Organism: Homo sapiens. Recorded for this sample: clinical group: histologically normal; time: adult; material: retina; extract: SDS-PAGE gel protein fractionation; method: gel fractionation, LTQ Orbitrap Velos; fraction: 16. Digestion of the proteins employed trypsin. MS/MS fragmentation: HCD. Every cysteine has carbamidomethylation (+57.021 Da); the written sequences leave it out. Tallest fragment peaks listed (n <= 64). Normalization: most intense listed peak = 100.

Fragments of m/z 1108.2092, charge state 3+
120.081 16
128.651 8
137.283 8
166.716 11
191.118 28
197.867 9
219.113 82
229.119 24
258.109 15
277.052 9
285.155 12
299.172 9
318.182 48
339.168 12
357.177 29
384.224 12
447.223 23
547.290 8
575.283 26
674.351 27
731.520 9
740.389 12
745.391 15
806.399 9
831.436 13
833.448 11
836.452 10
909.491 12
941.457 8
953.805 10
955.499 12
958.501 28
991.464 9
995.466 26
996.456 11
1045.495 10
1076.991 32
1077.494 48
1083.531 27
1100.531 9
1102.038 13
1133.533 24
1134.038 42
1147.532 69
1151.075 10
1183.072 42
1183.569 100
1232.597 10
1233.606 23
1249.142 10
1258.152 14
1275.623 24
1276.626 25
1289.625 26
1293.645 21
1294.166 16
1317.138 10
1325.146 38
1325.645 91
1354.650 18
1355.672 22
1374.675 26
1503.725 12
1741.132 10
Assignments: y10 = 1147.532; y11 +K = 1275.623; y17++ = 995.466; y18++ +Y = 1076.991; y19++ +L = 1133.533; y20++ +V = 1183.072; y21++ +V = 1232.597; y22++ +N = 1289.625; y23++ +A = 1325.146; b2 +AF = 219.113; b3 +V = 318.182; b4 +E = 447.223; b5 +Q = 575.283; b6 +V = 674.351; b7 +A = 745.391; b9 +NV = 958.501; y10-CH4SO = 1083.531; y20-CH4SO++ = 1151.075; a2 = 191.118; a5 = 547.290; int VE = 229.119; int EQ = 258.109; int VAN = 285.155; int QVA = 299.172; int VEQ-H2O = 339.168; int VEQ = 357.177; int VANV = 384.224; imm(F) = 120.081; y18++ iso1 = 1077.494; y19++ iso1 = 1134.038; y20++ iso1 = 1183.569; y11 iso1 = 1276.626; y23++ iso1 = 1325.645
Rank 1: AFVEQVANVVLYSSDYYVKPVAM[Oxidation]EEAQEK (0.99)
Calculated mass: 3321.6115 Da; Matched intensity: 73%; Cleavages seen: 13 of 28; Protein: S-arrestin (SAG, P10523); Position in protein: 243-271; Organism: Homo sapiens; Neutral mass: 3321.606 Da; Stretches of unproven order: A1-F2, S13-V18, P20-K29